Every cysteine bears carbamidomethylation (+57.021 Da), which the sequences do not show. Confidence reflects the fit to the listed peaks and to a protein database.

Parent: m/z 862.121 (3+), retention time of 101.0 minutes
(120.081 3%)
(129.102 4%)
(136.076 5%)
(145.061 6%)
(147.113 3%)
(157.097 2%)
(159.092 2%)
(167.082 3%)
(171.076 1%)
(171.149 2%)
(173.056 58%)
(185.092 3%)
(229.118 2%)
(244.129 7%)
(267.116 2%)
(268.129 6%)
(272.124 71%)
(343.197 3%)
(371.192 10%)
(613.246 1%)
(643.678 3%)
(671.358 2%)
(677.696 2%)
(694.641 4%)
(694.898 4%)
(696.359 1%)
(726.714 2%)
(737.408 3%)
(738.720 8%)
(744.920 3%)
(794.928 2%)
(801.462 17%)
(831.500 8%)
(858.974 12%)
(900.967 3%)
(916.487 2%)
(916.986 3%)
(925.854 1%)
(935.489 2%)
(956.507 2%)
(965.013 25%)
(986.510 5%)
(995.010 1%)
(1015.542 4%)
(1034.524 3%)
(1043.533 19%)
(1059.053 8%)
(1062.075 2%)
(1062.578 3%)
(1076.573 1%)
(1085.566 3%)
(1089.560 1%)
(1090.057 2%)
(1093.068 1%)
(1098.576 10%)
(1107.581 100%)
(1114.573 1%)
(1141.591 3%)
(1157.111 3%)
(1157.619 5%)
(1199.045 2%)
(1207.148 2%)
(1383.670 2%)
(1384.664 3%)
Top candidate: [Carbamyl]-EVVPSTPDDLSTLLQDCRLVRK
Match confidence: 0.90
Other possibilities: none found
PTMs: carbamylation on the N-terminus | Molecular formula: C109H186N32O38S | Cleavages seen: 12 of 21 | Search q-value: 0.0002 | Protein: HECT-type E3 ubiquitin transferase (LOC113492745, A0A7E5VD20) | Residues: 708-729 | Precursor neutral mass: 2583.341 Da | Order not shown by the fragments: S11-D16, C17-R21
Peak annotations: {"y(1)-H2O": 129.102, "a(1)": 145.061, "y(1)": 147.113, "internal PS-CO": 157.097, "internal PS-H2O": 167.082, "b(1)": 173.056, "internal PS": 185.092, "internal DL": 229.118, "a(2)": 244.129, "b(2)": 272.124, "a(3)": 343.197, "b(3)": 371.192, "internal PSTPDD": 613.246, "y(19)+++": 738.720, "y(12)++": 744.920, "y(13)++": 801.462, "y(6)": 831.500, "y(14)++": 858.974, "y(15)++": 916.487, "y(16)-NH3++": 956.507, "y(16)++": 965.013, "y(17)++": 1015.542, "y(18)++": 1059.053, "y(19)-H2O++": 1098.576, "y(19)++": 1107.581, "y(20)++": 1157.111, "y(20)++ 13C": 1157.619}

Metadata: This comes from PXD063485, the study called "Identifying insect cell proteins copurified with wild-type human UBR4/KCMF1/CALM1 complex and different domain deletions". Taxonomy: Trichoplusia ni. Experimental condition: strain: High Five cells; material: purified recombinant human UBR4/KCMF1/CALM1 complex with copurified insect proteins; extract: HisTrap affinity and size-exclusion purification. Digestion protease: trypsin. The spectra come from Orbitrap Exploris 480, and fragmentation was by HCD.